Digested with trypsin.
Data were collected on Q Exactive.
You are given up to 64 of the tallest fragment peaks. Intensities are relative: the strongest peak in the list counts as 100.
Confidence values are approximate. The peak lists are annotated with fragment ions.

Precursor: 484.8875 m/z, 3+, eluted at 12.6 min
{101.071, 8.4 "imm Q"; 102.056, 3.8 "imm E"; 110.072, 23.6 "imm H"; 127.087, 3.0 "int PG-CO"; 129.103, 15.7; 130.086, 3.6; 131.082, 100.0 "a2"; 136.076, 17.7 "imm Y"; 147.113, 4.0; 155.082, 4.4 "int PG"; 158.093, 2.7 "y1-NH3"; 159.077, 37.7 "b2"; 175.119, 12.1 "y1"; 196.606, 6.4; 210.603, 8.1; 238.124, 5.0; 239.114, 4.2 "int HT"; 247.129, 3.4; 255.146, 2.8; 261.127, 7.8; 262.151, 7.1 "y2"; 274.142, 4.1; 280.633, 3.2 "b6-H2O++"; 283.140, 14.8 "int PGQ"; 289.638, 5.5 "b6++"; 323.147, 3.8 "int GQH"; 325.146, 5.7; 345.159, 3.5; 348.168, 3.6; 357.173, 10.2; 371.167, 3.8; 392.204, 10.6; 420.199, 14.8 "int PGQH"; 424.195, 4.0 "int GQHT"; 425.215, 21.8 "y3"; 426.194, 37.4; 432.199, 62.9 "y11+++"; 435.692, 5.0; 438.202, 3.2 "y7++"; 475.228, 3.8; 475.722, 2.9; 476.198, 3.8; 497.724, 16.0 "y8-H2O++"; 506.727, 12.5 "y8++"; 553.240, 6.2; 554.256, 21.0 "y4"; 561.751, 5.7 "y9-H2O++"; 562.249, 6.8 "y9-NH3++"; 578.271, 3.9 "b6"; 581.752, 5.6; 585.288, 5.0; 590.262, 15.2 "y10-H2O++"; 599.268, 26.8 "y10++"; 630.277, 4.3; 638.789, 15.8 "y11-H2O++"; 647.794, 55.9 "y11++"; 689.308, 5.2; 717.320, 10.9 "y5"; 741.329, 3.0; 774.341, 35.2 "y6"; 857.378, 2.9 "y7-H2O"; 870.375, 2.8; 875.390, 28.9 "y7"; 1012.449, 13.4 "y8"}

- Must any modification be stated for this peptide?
  Nope.

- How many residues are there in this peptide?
  13 amino acid residues.

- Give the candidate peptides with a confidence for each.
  {"SAPGQHTGYEYSR": "99%"}